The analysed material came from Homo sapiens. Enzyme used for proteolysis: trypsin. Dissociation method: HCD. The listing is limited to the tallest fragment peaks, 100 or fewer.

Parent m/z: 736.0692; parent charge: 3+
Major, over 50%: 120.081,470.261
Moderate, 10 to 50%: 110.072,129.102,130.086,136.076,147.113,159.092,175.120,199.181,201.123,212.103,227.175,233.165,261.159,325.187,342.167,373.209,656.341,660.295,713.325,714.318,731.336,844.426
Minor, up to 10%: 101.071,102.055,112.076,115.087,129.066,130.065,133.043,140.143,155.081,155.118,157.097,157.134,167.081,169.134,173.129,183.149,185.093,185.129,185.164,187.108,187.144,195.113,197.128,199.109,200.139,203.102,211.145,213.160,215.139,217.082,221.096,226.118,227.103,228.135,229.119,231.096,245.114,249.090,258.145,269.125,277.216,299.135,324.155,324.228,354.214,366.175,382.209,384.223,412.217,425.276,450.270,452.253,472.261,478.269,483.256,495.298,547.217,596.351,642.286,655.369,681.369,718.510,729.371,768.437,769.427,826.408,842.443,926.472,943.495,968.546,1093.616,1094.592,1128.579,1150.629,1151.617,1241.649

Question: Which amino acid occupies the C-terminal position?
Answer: Lysine, K.

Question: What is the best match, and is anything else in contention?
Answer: M[Oxidation]TPSNIAIVLGPNLLWPPEK
Probability correct: 99%

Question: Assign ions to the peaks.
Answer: 147.11 = y1, 373.21 = y3, 187.11 = y3(2+), 470.26 = y4, 656.34 = y5, 769.43 = y6, 1093.62 = y9, 1150.63 = y10, 249.09 = b2, 547.22 = b5, 660.30 = b6, 731.34 = b7, 844.43 = b8, 943.50 = b9, 129.10 = y1-H2O, 130.09 = y1-NH3, 258.15 = y2-H2O, 452.25 = y4-H2O, 185.09 = b2-CH4SO, 642.29 = b6-H2O, 713.33 = b7-H2O, 714.32 = b7-NH3, 826.41 = b8-H2O, 926.47 = b9-NH3, 221.10 = a2, 269.13 = int(GPN), 299.14 = int(PSN), 324.16 = int(PPE), 325.19 = int(PNL), 382.21 = int(LGPN), 412.22 = int(PSNI), 483.26 = int(PSNIA), 102.06 = Imm-E, 159.09 = Imm-W

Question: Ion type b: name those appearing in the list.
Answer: b2, b5, b6, b7, b8 and b9.

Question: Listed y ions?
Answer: y1, y3, y4, y5, y6, y9 and y10.

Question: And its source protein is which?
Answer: Bargin (BARGIN, Q6ZT62), residues 426 to 445 (shared; other genes: 1).

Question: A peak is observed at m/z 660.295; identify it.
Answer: m/z 660.295 corresponds to b6, i.e. the first 6 residues (MTPSNI), charge 1+.